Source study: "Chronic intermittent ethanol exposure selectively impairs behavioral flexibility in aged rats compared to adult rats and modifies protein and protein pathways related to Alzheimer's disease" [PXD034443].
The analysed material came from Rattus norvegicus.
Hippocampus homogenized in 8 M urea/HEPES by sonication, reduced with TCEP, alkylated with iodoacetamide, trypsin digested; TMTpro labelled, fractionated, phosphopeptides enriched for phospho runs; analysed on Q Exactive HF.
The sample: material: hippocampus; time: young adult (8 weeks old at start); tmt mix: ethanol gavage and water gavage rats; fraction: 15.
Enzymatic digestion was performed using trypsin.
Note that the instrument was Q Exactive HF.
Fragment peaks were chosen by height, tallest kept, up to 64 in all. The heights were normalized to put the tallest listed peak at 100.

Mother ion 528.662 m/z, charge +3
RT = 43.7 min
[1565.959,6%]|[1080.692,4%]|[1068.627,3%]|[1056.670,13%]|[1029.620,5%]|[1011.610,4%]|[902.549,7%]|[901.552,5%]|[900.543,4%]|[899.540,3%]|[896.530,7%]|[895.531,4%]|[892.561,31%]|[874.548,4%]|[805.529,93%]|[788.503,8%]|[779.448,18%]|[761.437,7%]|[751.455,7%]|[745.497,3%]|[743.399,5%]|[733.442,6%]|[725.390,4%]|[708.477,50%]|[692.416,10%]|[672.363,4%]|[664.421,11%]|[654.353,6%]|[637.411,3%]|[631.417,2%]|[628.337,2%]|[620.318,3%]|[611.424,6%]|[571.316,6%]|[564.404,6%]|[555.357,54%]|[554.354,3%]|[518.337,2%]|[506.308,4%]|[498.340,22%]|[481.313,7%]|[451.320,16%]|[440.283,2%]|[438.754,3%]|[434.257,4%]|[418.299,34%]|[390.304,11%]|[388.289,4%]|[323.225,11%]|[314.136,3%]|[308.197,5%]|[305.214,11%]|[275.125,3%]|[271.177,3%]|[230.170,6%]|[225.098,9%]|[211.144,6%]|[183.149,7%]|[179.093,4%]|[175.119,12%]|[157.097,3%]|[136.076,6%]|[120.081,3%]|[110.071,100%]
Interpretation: [+304.2071]-IHHSPPLPILR
Posterior probability: 99%
Modifications: a TMTpro tag on the N-terminus | Formula: C68[13C]7H123N19[15N]2O16 | Intensity explained: 77% | Bond coverage: 8 of 10 | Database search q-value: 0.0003 | Species: Rattus norvegicus | Observed mass: 1582.964 Da | Stretches of unproven order: P8-L10
Fragment annotation:
110.071,imm H
175.119,y1
183.149,int(PL-CO)
211.144,int(PL)
225.098,int(HS)
271.177,y2-NH3
275.125,int(HH)
305.214,intact tag
308.197,int(PPL)
390.304,a1
418.299,b1
438.754,b5++
481.313,y4-NH3
498.340,y4
506.308,y9-H2O++
518.337,int(PPLPI)
555.357,b2
611.424,y5
631.417,int(PPLPIL)
664.421,a3
692.416,b3
708.477,y6
751.455,a4
761.437,b4-H2O
779.448,b4
788.503,y7-NH3
805.529,y7
874.548,y8-H2O
892.561,y8
1011.610,y9-H2O
1029.620,y9
1068.627,b7-H2O